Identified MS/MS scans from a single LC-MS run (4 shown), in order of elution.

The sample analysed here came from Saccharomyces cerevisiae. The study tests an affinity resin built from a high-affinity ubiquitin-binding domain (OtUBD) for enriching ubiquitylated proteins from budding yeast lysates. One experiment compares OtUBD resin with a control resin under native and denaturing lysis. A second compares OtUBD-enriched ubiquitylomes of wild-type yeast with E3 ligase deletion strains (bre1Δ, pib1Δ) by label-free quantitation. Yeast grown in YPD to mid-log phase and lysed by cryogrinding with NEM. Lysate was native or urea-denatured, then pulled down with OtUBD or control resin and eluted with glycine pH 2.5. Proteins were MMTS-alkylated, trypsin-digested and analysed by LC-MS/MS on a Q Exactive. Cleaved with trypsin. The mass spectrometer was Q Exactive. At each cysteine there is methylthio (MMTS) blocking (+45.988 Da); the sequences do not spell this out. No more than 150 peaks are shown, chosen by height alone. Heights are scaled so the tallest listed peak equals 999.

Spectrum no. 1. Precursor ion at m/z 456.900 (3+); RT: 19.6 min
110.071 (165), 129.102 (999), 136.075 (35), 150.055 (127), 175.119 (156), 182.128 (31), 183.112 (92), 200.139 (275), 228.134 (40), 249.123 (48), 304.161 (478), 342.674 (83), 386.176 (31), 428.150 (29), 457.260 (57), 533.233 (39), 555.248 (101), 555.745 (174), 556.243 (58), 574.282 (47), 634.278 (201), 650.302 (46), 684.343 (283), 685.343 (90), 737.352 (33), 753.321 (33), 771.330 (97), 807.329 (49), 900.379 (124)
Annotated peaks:
175.119: y1 +R
304.161: y2 +E
533.233: y4 +ND
634.278: y5 +T
771.330: y6 +H
386.176: y6(2+)
900.379: y7 +E
753.321: y6-18
555.248: y9-18(2+)
555.745: y9-17(2+)
200.139: internal-QV-28
228.134: internal-QV
110.071: Imm-H
556.243: y9-17(2+)+i
Ranked matches:
1. LKQVEHTNDER: firm, 99%
Formula: C56H93N19O21
Intensity explained: 49%
Measured neutral mass: 1367.678 Da
Residues the ladder does not order: L1-V4, N8-D9

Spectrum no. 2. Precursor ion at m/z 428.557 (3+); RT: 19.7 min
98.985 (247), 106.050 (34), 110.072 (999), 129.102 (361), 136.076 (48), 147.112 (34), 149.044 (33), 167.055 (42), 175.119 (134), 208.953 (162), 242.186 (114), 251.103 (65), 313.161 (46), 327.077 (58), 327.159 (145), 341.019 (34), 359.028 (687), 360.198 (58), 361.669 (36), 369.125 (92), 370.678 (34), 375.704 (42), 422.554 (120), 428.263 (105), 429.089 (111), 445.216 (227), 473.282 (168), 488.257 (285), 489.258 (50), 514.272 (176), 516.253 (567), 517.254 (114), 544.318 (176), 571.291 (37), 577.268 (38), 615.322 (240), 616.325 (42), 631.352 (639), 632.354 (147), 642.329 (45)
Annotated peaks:
175.119: y1 +R
360.198: y3 +NA
473.282: y4 +L
544.318: y5 +A
631.352: y6 +S
445.216: b4
516.253: b5 +A
327.159: b6(2+) +H
370.678: b7(2+) +S
375.704: y7-18(2+)
361.669: b7-18(2+)
488.257: a5
422.554: parent-18(3+)
642.329: parent(2+)
110.072: Imm-H
489.258: a5+i
517.254: b5+i
632.354: y6+i
Ranked matches:
1. RSNSAHSALNAR: firm, 99%
Formula: C50H86N22O18
Intensity explained: 59%
Protein: Eisosome protein SEG1 (SEG1, Q04279)
Position in protein: 214-225
Organism: Saccharomyces cerevisiae
Measured neutral mass: 1282.649 Da
Residues the ladder does not order: R1-S4, N10-A11

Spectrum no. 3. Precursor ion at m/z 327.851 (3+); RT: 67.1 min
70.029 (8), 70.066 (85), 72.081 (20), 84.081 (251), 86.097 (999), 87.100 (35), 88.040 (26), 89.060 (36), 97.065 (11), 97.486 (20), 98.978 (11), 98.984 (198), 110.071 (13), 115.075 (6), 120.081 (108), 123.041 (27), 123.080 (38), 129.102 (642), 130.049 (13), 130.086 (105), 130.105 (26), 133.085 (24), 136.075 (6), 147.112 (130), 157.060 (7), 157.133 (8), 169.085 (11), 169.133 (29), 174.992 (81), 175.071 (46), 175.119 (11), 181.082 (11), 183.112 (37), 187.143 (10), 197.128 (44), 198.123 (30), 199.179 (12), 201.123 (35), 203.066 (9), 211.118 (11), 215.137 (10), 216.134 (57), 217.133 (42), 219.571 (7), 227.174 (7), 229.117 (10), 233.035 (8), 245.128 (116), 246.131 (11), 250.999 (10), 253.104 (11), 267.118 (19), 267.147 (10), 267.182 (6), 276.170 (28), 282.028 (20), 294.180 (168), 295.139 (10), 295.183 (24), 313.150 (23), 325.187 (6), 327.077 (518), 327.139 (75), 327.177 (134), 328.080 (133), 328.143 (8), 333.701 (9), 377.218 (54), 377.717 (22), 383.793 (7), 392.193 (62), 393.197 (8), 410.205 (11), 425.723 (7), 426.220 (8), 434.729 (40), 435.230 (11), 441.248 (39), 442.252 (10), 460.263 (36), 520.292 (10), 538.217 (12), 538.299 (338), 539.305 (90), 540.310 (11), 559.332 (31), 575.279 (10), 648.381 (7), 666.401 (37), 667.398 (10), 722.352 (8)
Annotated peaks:
147.112: y1 +K
294.180: y2 +F
441.248: y3 +F
538.299: y4 +P
333.701: y5(2+) +K
377.218: y6(2+) +S
434.729: y7(2+) +D
229.117: b2 +LD
129.102: y1-18
130.086: y1-17
276.170: y2-18
520.292: y4-18
325.187: y5-17(2+)
425.723: y7-18(2+)
426.220: y7-17(2+)
201.123: a2
175.071: internal-DS-28
198.123: internal-SK-18
203.066: internal-DS
216.134: internal-SK
217.133: internal-PF-28
245.128: internal-PF
392.193: internal-PFF
70.066: Imm-P
84.081: Imm-K-17
86.097: Imm-L/I
88.040: Imm-D
120.081: Imm-F
87.100: Imm-L/I+i
130.105: y1-18+i
246.131: internal-PF+i
295.183: y2+i
377.717: y6(2+)+i
393.197: internal-PFF+i
435.230: y7(2+)+i
442.252: y3+i
539.305: y4+i
540.310: y4+2i
Ranked matches:
1. LDSKPFFK: firm, 99%
Formula: C48H72N10O12
Intensity explained: 66%
Protein: Vacuolar transporter chaperone complex subunit 4 (VTC4, P47075)
Position in protein: 150-157
Organism: Saccharomyces cerevisiae
Measured neutral mass: 980.531 Da
Residues the ladder does not order: none

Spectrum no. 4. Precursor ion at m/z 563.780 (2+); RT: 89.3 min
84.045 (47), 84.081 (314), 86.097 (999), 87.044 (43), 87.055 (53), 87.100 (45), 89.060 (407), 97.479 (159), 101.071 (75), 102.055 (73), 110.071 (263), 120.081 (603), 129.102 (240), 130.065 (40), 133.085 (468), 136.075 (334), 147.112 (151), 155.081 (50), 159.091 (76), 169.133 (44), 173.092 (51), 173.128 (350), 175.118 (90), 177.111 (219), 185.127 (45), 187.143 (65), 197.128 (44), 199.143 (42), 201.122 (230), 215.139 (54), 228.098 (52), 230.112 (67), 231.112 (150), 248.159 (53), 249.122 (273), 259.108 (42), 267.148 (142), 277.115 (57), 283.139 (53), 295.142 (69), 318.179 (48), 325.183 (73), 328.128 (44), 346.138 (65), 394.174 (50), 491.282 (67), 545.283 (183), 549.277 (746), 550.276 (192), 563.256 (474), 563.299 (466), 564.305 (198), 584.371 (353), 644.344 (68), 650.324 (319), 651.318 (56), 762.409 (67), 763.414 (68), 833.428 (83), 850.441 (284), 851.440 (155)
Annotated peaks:
175.118: y1 +R
549.277: y4 +PYN
650.324: y5 +T
763.414: y6 +L
850.441: y7 +S
277.115: b2 +EF
259.108: b2-18
346.138: b3-18
102.055: a1
249.122: a2
173.128: internal-SL-28
187.143: internal-LT-28
197.128: internal-LT-18
201.122: internal-SL
215.139: internal-LT
84.045: Imm-E-18
86.097: Imm-L/I
87.055: Imm-N
120.081: Imm-F
136.075: Imm-Y
87.100: Imm-L/I+i
550.276: y4+i
851.440: y7+i
Ranked matches:
1. EFSLTPYNR: firm, 99%
Formula: C51H75N13O16
Intensity explained: 49%
Protein: Phosphopantothenate--cysteine ligase CAB2 (CAB2, P40506)
Position in protein: 124-132
Organism: Saccharomyces cerevisiae
Measured neutral mass: 1125.545 Da
Residues the ladder does not order: E1-F2, P6-N8